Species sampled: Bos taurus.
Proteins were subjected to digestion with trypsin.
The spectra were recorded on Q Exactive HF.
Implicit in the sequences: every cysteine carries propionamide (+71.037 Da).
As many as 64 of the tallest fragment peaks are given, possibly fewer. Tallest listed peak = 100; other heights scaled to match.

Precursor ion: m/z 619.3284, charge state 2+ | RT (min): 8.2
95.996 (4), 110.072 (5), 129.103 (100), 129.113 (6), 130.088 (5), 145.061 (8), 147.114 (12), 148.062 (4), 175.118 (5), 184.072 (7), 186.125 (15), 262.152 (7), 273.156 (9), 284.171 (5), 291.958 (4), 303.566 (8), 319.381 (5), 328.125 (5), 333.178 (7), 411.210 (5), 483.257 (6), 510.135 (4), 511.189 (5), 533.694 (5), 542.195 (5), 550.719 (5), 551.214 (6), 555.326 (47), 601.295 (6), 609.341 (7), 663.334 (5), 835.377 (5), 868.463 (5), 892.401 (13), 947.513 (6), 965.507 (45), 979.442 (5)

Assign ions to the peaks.
110.072	imm(H)
129.103	y1-H2O
130.088	y1-NH3
145.061	b2
147.114	y1
273.156	b3
284.171	y2
483.257	y9²⁺
609.341	y5
868.463	y8
947.513	y9-H2O
965.507	y9

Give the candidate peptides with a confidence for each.
SGKPGTTPVEHK (0.99)
Probable co-eluting peptide: GSGGSGGDTASAADK (2+), giving y3 333.178, y7 663.334, y9 835.377, y10 892.401, y11 979.442